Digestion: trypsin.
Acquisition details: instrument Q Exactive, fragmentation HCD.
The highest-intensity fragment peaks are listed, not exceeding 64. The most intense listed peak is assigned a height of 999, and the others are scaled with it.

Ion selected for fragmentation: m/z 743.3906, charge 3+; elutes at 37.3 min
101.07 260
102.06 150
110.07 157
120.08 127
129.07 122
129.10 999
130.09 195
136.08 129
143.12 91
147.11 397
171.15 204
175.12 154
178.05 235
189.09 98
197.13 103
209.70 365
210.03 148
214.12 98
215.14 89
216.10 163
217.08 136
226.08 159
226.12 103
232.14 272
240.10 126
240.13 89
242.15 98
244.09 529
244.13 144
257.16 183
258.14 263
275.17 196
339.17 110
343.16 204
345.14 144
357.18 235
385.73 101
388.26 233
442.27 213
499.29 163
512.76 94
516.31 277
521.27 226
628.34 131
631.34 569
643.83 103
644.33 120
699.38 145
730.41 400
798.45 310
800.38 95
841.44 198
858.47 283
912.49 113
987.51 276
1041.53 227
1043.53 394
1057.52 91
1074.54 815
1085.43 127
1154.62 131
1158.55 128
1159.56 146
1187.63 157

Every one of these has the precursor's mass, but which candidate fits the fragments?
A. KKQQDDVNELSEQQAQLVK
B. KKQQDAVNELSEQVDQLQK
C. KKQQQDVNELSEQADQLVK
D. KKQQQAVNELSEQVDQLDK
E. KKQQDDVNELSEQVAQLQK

Candidate B: KKQQDAVNELSEQVDQLQK. The matched b and y ions number 5 for A, 19 for B, 4 for C, 4 for D and 8 for E.

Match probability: 99%
Marked peaks: 129.10 (b2 2+), 1074.54 (y9), 631.34 (y5), 244.09 (int(QD)), 730.41 (y6), 147.11 (y1), 798.45 (b7), 858.47 (y7), 516.31 (y4), 987.51 (y8), 258.14 (y2-NH3), 101.07 (Q immonium), 357.18 (int(NEL)), 388.26 (y3), 1041.53 (b9), 521.27 (b9 2+), 343.16 (int(VNE)), 841.44 (y7-NH3), 275.17 (y2), 130.09 (y1-NH3), 257.16 (b4 2+), 216.10 (int(QD-CO)), 499.29 (y4-NH3), 1187.63 (y10), 102.06 (E immonium), 699.38 (b6), 345.14 (int(SEQ)), 217.08 (int(SE)), 1154.62 (b10), 628.34 (b5), 912.49 (b8), 339.17 (int(NEL-H2O)), 189.09 (int(SE-CO)), 242.15 (int(QL)), 214.12 (int(VN)), 512.76 (b9-NH3 2+), 1057.52 (y9-NH3)